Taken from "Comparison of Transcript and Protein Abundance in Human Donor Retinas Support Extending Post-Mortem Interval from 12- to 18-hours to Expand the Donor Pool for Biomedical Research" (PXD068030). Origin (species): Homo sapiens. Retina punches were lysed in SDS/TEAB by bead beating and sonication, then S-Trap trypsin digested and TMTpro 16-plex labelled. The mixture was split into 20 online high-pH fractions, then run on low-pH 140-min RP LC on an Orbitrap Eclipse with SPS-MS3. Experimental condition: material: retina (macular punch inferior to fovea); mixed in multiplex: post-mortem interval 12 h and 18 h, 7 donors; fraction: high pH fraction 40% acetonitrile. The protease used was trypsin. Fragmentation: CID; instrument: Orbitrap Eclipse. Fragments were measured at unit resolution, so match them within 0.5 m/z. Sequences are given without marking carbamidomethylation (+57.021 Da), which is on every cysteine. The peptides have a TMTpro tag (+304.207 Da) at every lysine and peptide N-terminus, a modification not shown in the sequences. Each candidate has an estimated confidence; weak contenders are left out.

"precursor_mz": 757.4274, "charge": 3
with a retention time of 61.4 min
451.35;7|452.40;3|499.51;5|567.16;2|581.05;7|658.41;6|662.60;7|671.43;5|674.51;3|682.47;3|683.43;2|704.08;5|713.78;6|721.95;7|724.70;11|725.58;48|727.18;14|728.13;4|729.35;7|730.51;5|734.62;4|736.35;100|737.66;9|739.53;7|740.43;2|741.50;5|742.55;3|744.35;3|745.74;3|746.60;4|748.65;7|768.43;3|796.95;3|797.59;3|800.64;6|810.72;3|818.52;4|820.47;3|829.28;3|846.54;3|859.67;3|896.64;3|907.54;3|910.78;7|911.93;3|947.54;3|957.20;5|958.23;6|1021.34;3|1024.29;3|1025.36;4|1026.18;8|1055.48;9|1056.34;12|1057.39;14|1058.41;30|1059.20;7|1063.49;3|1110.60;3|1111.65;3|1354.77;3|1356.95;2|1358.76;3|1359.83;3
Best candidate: KFLYYEM(ox)GYK (fairly high, 90%)
PTMs: oxidation on M7 | Elemental formula: C90[13C]21H167N15[15N]6O26S | Theoretical neutral mass: 2269.2638 Da | Share of listed intensity explained: 9% | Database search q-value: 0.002 | Source protein: Glycerol-3-phosphate dehydrogenase, mitochondrial (GPD2, P43304) | Taxon: Homo sapiens | Measured neutral mass: 2269.260 Da | Residues whose order the peaks leave open: F2-Y4, G8-Y9
Annotation: 451.35 is y1, 671.43 is y3, 727.18 is b6²⁺, 737.66 is b1, 818.52 is y4, 947.54 is y5, 1110.60 is y6